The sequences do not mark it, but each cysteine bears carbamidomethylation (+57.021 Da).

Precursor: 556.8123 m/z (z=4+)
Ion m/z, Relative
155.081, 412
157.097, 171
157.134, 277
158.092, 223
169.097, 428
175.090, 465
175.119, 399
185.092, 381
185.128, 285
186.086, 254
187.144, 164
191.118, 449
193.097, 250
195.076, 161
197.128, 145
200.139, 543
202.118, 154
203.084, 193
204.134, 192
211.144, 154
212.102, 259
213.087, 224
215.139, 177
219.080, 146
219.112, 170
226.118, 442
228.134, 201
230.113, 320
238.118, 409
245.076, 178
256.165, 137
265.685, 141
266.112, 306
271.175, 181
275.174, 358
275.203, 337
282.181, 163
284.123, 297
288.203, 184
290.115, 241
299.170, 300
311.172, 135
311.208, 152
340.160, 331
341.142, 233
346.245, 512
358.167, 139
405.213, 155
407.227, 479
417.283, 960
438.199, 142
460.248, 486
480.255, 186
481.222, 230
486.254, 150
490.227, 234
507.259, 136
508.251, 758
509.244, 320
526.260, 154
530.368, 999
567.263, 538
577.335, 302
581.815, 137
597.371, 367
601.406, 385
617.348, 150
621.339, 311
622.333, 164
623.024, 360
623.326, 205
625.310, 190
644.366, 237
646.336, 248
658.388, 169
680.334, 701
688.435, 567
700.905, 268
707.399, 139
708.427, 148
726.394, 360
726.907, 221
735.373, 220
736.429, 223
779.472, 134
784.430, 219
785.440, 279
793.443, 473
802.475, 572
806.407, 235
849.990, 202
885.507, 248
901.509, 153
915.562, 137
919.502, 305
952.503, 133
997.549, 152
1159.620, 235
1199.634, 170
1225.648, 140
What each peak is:
y2 +KK: 275.20
y3 +A: 346.25
y4 +A: 417.28
y5 +L: 530.37
y5^2: 265.69
y6 +A: 601.41
y7 +S: 688.44
y8 +N: 802.48
y9 +I: 915.56
y11 +DE: 1159.62
y12^2 +K: 644.37
y13^2 +L: 700.91
y14^2 +A: 736.43
y15^2 +N: 793.44
y16^2 +L: 849.99
y17^2 +A: 885.51
y18^3 +P: 623.02
b2 +QT: 230.11
b4 +AG: 358.17
b6 +PA: 526.26
y8-NH3: 785.44
y15-H2O^2: 784.43
b2-H2O: 212.10
b2-NH3: 213.09
b3-NH3: 284.12
b4-H2O: 340.16
b4-NH3: 341.14
b5-NH3: 438.20
b6-H2O: 508.25
b7-H2O: 621.34
b8-H2O: 735.37
b9-H2O: 806.41
b10-H2O: 919.50
b12-H2O^2: 581.82
b13-H2O^2: 646.34
a2: 202.12
int GP: 155.08
int AL-CO: 157.13
int NA-CO: 158.09
int PA: 169.10
int AL: 185.13
int NA: 186.09
int AK: 200.14
int AGP: 226.12
int LN: 228.13
int DE: 245.08
int ALA: 256.17
int AAK: 271.18
int PAL: 282.18
int ALN: 299.17
int LKDE: 486.25
Shortlist:
1. QTAGPALNALKDEINSALAAKK (0.99)
Mods: none
Molecular formula: C96H166N28O32
Theoretical neutral mass: 2223.2223 Da
Error: -1.0 ppm
Explained intensity: 57%
Backbone bonds with an ion: 17 of 21
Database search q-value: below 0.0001
Protein match: Phenylalanine--tRNA ligase alpha subunit (pheS, Q5LMG9)
Organism: Ruegeria pomeroyi
Precursor neutral mass: 2223.220 Da

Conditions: Species in the dataset: Alteromonas macleodii and Ruegeria pomeroyi DSS-3. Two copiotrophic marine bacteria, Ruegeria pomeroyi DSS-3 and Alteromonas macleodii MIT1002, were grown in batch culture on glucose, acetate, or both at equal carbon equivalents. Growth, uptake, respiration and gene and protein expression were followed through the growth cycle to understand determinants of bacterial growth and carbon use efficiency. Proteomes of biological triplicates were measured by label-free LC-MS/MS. Sample details: strain: DSS-3; material: cells; medium: acetate. Protease used: trypsin. Instrument | Orbitrap Fusion.